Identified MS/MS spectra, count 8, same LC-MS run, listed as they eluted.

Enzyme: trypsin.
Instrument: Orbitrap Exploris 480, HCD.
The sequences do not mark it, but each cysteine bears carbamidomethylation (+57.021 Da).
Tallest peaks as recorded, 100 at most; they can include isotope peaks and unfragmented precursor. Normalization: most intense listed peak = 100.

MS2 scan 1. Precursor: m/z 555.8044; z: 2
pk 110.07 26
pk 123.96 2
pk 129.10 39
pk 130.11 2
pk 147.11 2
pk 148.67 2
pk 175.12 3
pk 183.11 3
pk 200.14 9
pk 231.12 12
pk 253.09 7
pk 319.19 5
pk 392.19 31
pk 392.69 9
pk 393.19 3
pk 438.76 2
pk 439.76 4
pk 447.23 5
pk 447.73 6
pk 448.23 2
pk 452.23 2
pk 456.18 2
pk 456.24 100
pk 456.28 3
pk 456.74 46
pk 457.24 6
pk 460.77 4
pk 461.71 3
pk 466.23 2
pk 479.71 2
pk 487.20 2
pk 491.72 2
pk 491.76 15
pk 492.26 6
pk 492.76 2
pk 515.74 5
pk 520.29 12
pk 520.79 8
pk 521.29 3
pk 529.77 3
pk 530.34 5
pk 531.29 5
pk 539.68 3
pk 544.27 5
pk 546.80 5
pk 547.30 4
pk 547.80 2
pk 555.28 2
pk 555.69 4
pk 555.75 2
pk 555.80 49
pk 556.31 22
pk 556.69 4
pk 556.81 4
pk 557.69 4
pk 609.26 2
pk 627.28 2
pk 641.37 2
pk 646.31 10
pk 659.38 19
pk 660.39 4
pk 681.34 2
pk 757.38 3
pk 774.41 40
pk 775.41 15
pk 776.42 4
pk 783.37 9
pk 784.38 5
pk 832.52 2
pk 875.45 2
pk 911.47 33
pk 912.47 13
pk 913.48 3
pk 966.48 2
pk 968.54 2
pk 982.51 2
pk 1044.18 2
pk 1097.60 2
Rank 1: AKHDENIRK [almost certain, 99%]
Modified residues: none
Matched intensity: 73%
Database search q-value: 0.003
Fragment matches: 110.07 -> imm H, 129.10 -> y1-H2O, 130.11 -> y1-H2O isotope, 147.11 -> y1, 183.11 -> b2-NH3, 200.14 -> b2, 253.09 -> int HD, 319.19 -> b3-H2O, 447.23 -> y7-H2O++, 447.73 -> y7-NH3++, 448.23 -> y7-NH3++ isotope, 452.23 -> b4, 456.24 -> y7++, 456.74 -> y7++ isotope, 457.24 -> y7++ 2nd isotope, 520.29 -> y8++, 520.79 -> y8++ isotope, 521.29 -> y8++ 2nd isotope, 530.34 -> y4, 546.80 -> precursor-H2O++, 547.30 -> precursor-H2O++ isotope, 547.80 -> precursor-H2O++ 2nd isotope, 555.80 -> precursor++, 556.31 -> precursor++ isotope, 556.81 -> precursor++ 2nd isotope, 641.37 -> y5-H2O, 659.38 -> y5, 660.39 -> y5 isotope, 757.38 -> y6-NH3, 774.41 -> y6, 775.41 -> y6 isotope, 776.42 -> y6 2nd isotope, 911.47 -> y7, 912.47 -> y7 isotope, 913.48 -> y7 2nd isotope

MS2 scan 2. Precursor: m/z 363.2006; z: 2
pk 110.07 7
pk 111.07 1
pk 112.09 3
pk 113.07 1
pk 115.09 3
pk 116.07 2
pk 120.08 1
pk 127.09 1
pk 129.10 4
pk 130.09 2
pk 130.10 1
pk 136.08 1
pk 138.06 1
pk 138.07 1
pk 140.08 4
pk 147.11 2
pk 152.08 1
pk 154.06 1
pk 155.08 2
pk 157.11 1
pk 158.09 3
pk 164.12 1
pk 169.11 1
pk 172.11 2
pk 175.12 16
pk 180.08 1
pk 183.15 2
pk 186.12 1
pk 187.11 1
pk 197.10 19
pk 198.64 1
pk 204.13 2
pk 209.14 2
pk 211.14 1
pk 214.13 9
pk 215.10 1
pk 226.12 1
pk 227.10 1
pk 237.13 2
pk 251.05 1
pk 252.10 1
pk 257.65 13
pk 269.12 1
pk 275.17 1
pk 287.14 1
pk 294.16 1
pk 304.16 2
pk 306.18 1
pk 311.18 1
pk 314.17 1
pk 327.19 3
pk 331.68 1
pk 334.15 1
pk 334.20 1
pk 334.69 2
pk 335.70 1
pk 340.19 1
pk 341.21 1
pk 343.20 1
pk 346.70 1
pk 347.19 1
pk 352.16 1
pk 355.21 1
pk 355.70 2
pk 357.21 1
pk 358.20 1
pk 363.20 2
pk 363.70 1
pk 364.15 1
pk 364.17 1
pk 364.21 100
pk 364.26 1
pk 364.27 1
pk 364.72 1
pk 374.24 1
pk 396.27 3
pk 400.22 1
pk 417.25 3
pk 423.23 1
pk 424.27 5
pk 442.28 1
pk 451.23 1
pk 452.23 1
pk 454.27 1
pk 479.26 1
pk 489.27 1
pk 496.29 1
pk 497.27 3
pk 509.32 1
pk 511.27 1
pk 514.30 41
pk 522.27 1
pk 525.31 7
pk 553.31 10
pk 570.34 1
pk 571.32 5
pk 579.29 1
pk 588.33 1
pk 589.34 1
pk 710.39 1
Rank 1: HVDVAGK [highly likely, 90%]
Modified residues: none
Matched intensity: 11%
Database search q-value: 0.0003
Fragment matches: 110.07 -> imm H, 111.07 -> imm H isotope, 129.10 -> y1-H2O, 130.09 -> y1-NH3, 147.11 -> y1, 186.12 -> y2-H2O, 187.11 -> y2-NH3, 204.13 -> y2, 209.14 -> a2, 226.12 -> b4++, 237.13 -> b2, 275.17 -> y3, 334.15 -> b3-H2O, 352.16 -> b3, 357.21 -> y4-NH3, 363.20 -> precursor++, 363.70 -> precursor++ isotope, 374.24 -> y4, 423.23 -> a4, 451.23 -> b4, 452.23 -> b4 isotope, 489.27 -> y5, 522.27 -> b5, 579.29 -> b6, 588.33 -> y6, 589.34 -> y6 isotope

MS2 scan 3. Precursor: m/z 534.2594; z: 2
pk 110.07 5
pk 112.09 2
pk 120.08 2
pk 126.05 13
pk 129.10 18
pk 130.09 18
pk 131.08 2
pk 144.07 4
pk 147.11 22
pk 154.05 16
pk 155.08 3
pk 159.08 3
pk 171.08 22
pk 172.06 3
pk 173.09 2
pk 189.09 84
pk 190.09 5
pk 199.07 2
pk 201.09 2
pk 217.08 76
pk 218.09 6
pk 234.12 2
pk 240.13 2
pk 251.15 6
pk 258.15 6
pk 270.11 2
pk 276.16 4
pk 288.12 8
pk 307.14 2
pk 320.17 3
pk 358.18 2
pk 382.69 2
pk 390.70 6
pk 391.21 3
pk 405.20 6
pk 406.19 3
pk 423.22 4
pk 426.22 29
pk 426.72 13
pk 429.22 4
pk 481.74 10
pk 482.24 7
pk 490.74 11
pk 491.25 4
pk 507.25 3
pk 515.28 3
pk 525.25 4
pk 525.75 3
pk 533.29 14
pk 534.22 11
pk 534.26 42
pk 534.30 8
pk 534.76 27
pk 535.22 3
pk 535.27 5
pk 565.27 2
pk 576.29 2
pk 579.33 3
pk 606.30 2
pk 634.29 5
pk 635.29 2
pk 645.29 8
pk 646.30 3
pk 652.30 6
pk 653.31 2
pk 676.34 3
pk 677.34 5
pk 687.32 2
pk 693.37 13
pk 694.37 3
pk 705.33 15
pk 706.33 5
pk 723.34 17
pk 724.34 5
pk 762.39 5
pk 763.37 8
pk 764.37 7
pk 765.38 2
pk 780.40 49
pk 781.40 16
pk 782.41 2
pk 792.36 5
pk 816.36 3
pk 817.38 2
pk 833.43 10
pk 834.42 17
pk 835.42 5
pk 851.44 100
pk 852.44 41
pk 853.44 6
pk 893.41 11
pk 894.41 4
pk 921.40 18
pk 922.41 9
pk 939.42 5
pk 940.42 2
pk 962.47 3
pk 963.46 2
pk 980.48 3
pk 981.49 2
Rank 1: SEASNRFEK [almost certain, 99%]
Modified residues: none
Matched intensity: 79%
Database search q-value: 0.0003
Fragment matches: 112.09 -> imm R-NH3, 120.08 -> imm F, 129.10 -> y1-H2O, 130.09 -> y1-NH3, 131.08 -> int AS-CO, 147.11 -> y1, 159.08 -> int AS, 173.09 -> int EA-CO, 189.09 -> a2, 190.09 -> a2 isotope, 199.07 -> b2-H2O, 201.09 -> int EA, 217.08 -> b2, 218.09 -> b2 isotope, 258.15 -> y2-H2O, 270.11 -> b3-H2O, 276.16 -> y2, 288.12 -> b3, 358.18 -> int SNR, 390.70 -> y6++, 391.21 -> y6++ isotope, 406.19 -> y3-NH3, 423.22 -> y3, 426.22 -> y7++, 426.72 -> y7++ isotope, 429.22 -> int ASNR, 481.74 -> y8-H2O++, 482.24 -> y8-H2O++ isotope, 490.74 -> y8++, 491.25 -> y8++ isotope, 525.25 -> precursor-H2O++, 525.75 -> precursor-H2O++ isotope, 534.26 -> precursor++, 534.76 -> precursor++ isotope, 535.27 -> precursor++ 2nd isotope, 579.33 -> y4, 645.29 -> b6, 646.30 -> b6 isotope, 676.34 -> y5-NH3, 693.37 -> y5, 694.37 -> y5 isotope, 762.39 -> y6-H2O, 763.37 -> y6-NH3, 764.37 -> a7, 765.38 -> a7 isotope, 780.40 -> y6, 781.40 -> y6 isotope, 782.41 -> y6 2nd isotope, 792.36 -> b7, 833.43 -> y7-H2O, 834.42 -> y7-NH3, 835.42 -> y7-NH3 isotope, 851.44 -> y7, 852.44 -> y7 isotope, 853.44 -> y7 2nd isotope, 893.41 -> a8, 894.41 -> a8 isotope, 921.40 -> b8, 922.41 -> b8 isotope, 962.47 -> y8-H2O, 963.46 -> y8-H2O isotope, 980.48 -> y8, 981.49 -> y8 isotope

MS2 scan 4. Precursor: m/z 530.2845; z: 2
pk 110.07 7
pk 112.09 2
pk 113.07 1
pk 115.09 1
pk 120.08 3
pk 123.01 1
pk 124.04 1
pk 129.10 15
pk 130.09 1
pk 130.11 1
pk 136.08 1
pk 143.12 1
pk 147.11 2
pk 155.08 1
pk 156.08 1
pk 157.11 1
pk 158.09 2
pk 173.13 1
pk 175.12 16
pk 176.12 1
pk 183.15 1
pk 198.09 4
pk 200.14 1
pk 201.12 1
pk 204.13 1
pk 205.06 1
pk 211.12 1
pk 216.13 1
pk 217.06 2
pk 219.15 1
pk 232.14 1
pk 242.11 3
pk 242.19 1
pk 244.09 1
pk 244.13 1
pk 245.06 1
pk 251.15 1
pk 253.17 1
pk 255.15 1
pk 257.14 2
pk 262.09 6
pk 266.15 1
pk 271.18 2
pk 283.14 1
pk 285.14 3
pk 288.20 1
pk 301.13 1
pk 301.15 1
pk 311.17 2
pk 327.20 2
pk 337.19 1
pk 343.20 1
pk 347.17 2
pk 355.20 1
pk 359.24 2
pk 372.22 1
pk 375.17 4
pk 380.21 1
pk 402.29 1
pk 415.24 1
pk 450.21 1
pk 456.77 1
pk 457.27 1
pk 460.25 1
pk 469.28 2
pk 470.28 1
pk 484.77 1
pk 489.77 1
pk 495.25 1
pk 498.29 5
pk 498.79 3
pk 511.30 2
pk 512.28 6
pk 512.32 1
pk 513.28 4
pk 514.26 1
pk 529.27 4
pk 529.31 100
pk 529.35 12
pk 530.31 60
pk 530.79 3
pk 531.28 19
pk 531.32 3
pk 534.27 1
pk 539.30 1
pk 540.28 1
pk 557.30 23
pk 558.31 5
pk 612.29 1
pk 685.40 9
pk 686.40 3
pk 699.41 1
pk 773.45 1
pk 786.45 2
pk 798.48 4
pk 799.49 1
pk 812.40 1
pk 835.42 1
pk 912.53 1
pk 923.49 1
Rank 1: M[Oxidation]NIKPLGDR [almost certain, 99%]
Modified residues: oxidation on M1
Matched intensity: 24%
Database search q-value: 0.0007
Fragment matches: 112.09 -> imm R-NH3, 157.11 -> y1-H2O, 158.09 -> y1-NH3, 175.12 -> y1, 176.12 -> y1 isotope, 198.09 -> b2-CH4SO, 245.06 -> b2-NH3, 262.09 -> b2, 311.17 -> b3-CH4SO, 343.20 -> y6++, 347.17 -> y3, 375.17 -> b3, 456.77 -> y8++, 457.27 -> y8++ isotope, 460.25 -> y4, 498.29 -> precursor-CH4SO++, 498.79 -> precursor-CH4SO++ isotope, 539.30 -> y5-H2O, 540.28 -> y5-NH3, 557.30 -> y5, 558.31 -> y5 isotope, 685.40 -> y6, 686.40 -> y6 isotope, 798.48 -> y7, 799.49 -> y7 isotope, 912.53 -> y8

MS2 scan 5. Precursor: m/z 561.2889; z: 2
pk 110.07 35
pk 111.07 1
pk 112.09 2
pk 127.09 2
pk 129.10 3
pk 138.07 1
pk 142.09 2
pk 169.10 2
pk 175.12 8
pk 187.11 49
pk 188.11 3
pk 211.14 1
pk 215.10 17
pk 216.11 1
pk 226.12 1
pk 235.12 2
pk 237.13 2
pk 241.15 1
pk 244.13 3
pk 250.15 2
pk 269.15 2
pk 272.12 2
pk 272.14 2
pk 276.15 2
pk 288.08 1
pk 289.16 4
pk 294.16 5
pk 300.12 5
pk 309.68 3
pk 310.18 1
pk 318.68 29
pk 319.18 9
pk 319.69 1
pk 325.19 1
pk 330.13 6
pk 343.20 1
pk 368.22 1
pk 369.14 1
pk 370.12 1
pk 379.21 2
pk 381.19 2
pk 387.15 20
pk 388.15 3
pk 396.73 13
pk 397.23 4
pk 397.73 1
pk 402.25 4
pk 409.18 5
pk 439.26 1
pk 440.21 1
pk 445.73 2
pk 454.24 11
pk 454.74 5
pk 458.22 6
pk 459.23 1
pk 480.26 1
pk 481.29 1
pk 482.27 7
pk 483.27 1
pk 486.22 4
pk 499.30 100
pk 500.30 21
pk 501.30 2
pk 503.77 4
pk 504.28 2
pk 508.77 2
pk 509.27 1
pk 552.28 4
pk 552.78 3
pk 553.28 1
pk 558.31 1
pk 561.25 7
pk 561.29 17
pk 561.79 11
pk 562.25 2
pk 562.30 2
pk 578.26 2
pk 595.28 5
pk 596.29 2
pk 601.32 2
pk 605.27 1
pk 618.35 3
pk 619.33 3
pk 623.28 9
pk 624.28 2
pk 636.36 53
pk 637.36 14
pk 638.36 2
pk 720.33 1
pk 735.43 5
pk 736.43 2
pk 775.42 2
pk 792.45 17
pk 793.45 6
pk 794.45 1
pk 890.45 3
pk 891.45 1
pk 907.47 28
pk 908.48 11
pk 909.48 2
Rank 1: DVDGVHPINR [almost certain, 99%]
Modified residues: none
Matched intensity: 90%
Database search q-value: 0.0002
Fragment matches: 110.07 -> imm H, 111.07 -> imm H isotope, 112.09 -> imm R-NH3, 175.12 -> y1, 187.11 -> a2, 188.11 -> a2 isotope, 211.14 -> int PI, 215.10 -> b2, 216.11 -> b2 isotope, 235.12 -> int HP, 237.13 -> int VH, 272.12 -> int VDG, 272.14 -> y2-NH3, 289.16 -> y2, 294.16 -> int GVH, 318.68 -> y5++, 319.18 -> y5++ isotope, 319.69 -> y5++ 2nd isotope, 325.19 -> int PIN, 330.13 -> b3, 368.22 -> y6++, 369.14 -> b4-H2O, 387.15 -> b4, 388.15 -> b4 isotope, 396.73 -> y7++, 397.23 -> y7++ isotope, 397.73 -> y7++ 2nd isotope, 402.25 -> y3, 409.18 -> int DGVH, 445.73 -> y8-NH3++, 454.24 -> y8++, 454.74 -> y8++ isotope, 458.22 -> a5, 459.23 -> a5 isotope, 481.29 -> y4-H2O, 482.27 -> y4-NH3, 483.27 -> y4-NH3 isotope, 486.22 -> b5, 499.30 -> y4, 500.30 -> y4 isotope, 501.30 -> y4 2nd isotope, 503.77 -> y9++, 504.28 -> y9++ isotope, 552.28 -> precursor-H2O++, 561.29 -> precursor++, 561.79 -> precursor++ isotope, 595.28 -> a6, 596.29 -> a6 isotope, 605.27 -> b6-H2O, 619.33 -> y5-NH3, 623.28 -> b6, 624.28 -> b6 isotope, 636.36 -> y5, 637.36 -> y5 isotope, 638.36 -> y5 2nd isotope, 720.33 -> b7, 735.43 -> y6, 736.43 -> y6 isotope, 775.42 -> y7-NH3, 792.45 -> y7, 793.45 -> y7 isotope, 794.45 -> y7 2nd isotope, 890.45 -> y8-NH3, 891.45 -> y8-NH3 isotope, 907.47 -> y8, 908.48 -> y8 isotope, 909.48 -> y8 2nd isotope

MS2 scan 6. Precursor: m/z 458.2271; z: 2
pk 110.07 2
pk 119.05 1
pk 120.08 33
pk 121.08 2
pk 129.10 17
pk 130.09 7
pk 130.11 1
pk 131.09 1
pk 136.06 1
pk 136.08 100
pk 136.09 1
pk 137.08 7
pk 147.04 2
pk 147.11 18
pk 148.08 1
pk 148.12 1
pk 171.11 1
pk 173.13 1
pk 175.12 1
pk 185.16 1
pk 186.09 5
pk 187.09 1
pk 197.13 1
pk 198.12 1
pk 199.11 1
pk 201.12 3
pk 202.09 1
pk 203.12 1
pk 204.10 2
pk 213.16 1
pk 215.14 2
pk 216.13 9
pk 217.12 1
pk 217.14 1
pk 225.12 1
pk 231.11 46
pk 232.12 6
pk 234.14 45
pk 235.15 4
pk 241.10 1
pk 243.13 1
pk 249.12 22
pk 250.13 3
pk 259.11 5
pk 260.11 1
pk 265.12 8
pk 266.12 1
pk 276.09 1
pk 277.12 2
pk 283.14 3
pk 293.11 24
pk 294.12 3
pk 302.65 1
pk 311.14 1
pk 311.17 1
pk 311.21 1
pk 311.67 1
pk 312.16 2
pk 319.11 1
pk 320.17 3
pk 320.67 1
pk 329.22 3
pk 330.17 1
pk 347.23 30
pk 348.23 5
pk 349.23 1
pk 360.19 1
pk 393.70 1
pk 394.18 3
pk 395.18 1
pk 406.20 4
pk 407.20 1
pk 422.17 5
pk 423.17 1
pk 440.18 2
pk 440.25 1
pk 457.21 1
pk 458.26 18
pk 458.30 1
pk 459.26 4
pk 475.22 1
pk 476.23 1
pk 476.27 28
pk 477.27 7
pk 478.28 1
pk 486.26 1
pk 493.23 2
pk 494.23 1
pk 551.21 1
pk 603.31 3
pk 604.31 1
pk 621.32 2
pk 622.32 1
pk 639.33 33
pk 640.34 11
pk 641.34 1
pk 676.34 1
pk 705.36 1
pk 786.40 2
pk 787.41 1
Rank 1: EFYELSK [almost certain, 99%]
Modified residues: none
Matched intensity: 85%
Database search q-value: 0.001
Fragment matches: 120.08 -> imm F, 121.08 -> imm F isotope, 129.10 -> y1-H2O, 130.09 -> y1-NH3, 130.11 -> y1-H2O isotope, 131.09 -> y1-NH3 isotope, 136.08 -> imm Y, 137.08 -> imm Y isotope, 147.11 -> y1, 148.12 -> y1 isotope, 173.13 -> int LS-CO, 201.12 -> int LS, 215.14 -> int EL-CO, 216.13 -> y2-H2O, 217.12 -> y2-NH3, 217.14 -> y2-H2O isotope, 225.12 -> int EL-H2O, 234.14 -> y2, 235.15 -> y2 isotope, 243.13 -> int EL, 249.12 -> a2, 250.13 -> a2 isotope, 259.11 -> b2-H2O, 260.11 -> b2-H2O isotope, 265.12 -> int YE-CO, 266.12 -> int YE-CO isotope, 277.12 -> b2, 283.14 -> int FY-CO, 293.11 -> int YE, 294.12 -> int YE isotope, 311.14 -> int FY, 311.17 -> y5-H2O++, 311.67 -> y5-H2O++ isotope, 312.16 -> int ELS-H2O, 320.17 -> y5++, 320.67 -> y5++ isotope, 329.22 -> y3-H2O, 330.17 -> int ELS, 347.23 -> y3, 348.23 -> y3 isotope, 349.23 -> y3 2nd isotope, 393.70 -> y6++, 406.20 -> int YEL, 407.20 -> int YEL isotope, 422.17 -> b3-H2O, 423.17 -> b3-H2O isotope, 440.18 -> b3, 458.26 -> y4-H2O, 459.26 -> y4-H2O isotope, 476.27 -> y4, 477.27 -> y4 isotope, 478.28 -> y4 2nd isotope, 493.23 -> int YELS, 494.23 -> int YELS isotope, 551.21 -> b4-H2O, 621.32 -> y5-H2O, 622.32 -> y5-H2O isotope, 639.33 -> y5, 640.34 -> y5 isotope, 641.34 -> y5 2nd isotope, 786.40 -> y6, 787.41 -> y6 isotope

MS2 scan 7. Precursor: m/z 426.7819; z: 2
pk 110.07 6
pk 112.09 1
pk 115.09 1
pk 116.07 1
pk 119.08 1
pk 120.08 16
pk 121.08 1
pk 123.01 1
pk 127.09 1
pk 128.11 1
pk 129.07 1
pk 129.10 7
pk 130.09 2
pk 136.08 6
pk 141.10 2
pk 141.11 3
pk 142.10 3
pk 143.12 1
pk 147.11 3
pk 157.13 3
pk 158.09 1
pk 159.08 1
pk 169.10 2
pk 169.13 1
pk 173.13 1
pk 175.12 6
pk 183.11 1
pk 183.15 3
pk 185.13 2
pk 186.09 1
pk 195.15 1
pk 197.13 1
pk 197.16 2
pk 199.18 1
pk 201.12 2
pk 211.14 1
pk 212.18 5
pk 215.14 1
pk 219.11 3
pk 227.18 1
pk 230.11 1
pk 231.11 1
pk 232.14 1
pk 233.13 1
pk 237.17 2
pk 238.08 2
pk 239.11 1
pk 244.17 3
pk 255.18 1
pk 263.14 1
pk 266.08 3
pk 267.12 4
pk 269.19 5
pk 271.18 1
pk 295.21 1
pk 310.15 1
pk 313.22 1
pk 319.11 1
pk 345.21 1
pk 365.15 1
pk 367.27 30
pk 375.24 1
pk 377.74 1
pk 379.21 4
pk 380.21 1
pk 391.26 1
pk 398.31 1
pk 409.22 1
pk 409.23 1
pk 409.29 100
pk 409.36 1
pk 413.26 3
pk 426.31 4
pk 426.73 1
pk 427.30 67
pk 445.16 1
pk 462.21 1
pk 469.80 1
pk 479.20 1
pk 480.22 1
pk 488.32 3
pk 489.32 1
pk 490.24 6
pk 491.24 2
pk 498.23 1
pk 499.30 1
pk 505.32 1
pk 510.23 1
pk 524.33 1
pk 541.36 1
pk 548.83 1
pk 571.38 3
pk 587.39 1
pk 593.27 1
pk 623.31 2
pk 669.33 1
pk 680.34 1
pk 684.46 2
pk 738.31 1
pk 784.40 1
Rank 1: APILLTPK [highly likely, 90%]
Modified residues: none
Matched intensity: 7%
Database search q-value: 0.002
Fragment matches: 129.10 -> y1-H2O, 130.09 -> y1-NH3, 141.10 -> a2, 147.11 -> y1, 169.10 -> b2, 244.17 -> y2, 345.21 -> y3, 391.26 -> y7++, 571.38 -> y5, 684.46 -> y6

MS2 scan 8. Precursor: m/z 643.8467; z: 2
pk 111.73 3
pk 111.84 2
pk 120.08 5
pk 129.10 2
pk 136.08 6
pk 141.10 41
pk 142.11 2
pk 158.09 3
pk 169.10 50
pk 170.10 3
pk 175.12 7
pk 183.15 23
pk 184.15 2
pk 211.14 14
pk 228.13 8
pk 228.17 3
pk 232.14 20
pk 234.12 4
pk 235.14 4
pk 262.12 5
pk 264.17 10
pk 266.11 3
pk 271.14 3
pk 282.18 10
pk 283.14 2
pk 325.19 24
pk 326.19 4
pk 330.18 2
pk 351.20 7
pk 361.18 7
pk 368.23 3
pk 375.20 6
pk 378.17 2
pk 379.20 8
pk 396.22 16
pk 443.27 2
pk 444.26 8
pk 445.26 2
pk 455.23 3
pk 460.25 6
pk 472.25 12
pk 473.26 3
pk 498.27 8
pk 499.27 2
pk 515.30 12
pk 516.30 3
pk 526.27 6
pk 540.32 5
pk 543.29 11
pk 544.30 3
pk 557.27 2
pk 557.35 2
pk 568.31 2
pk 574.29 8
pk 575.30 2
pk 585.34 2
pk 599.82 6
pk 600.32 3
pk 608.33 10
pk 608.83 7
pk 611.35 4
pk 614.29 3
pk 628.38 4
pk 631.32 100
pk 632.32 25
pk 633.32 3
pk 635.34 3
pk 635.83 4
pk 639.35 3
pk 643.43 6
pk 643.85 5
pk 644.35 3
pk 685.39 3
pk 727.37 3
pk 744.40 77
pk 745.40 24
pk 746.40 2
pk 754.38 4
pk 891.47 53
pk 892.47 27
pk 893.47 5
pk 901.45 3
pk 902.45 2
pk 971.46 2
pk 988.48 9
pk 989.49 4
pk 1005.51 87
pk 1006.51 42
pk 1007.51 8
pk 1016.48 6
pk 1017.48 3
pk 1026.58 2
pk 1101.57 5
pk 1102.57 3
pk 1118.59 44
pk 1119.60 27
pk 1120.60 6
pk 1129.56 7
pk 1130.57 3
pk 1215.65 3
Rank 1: APLNFIGNVEGR [almost certain, 99%]
Modified residues: none
Matched intensity: 89%
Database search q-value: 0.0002
Fragment matches: 120.08 -> imm F, 141.10 -> a2, 142.11 -> a2 isotope, 158.09 -> y1-NH3, 169.10 -> b2, 170.10 -> b2 isotope, 175.12 -> y1, 183.15 -> int PL-CO, 184.15 -> int PL-CO isotope, 211.14 -> int PL, 228.13 -> int LN, 232.14 -> y2, 234.12 -> int NF-CO, 262.12 -> int NF, 264.17 -> b3-H2O, 271.14 -> int GNV, 282.18 -> b3, 325.19 -> int PLN, 326.19 -> int PLN isotope, 361.18 -> y3, 368.23 -> a4, 375.20 -> int LNF, 379.20 -> b4-NH3, 396.22 -> b4, 460.25 -> y4, 472.25 -> int PLNF, 473.26 -> int PLNF isotope, 515.30 -> a5, 516.30 -> a5 isotope, 526.27 -> b5-NH3, 543.29 -> b5, 544.30 -> b5 isotope, 557.27 -> y5-NH3, 574.29 -> y5, 575.30 -> y5 isotope, 585.34 -> int PLNFI, 599.82 -> y11-NH3++, 600.32 -> y11-NH3++ isotope, 608.33 -> y11++, 608.83 -> y11++ isotope, 614.29 -> y6-NH3, 631.32 -> y6, 632.32 -> y6 isotope, 633.32 -> y6 2nd isotope, 635.34 -> precursor-NH3++, 635.83 -> precursor-NH3++ isotope, 639.35 -> b6-NH3, 643.85 -> precursor++, 644.35 -> precursor++ isotope, 727.37 -> y7-NH3, 744.40 -> y7, 745.40 -> y7 isotope, 746.40 -> y7 2nd isotope, 891.47 -> y8, 892.47 -> y8 isotope, 893.47 -> y8 2nd isotope, 988.48 -> y9-NH3, 989.49 -> y9-NH3 isotope, 1005.51 -> y9, 1006.51 -> y9 isotope, 1007.51 -> y9 2nd isotope, 1101.57 -> y10-NH3, 1102.57 -> y10-NH3 isotope, 1118.59 -> y10, 1119.60 -> y10 isotope, 1120.60 -> y10 2nd isotope, 1215.65 -> y11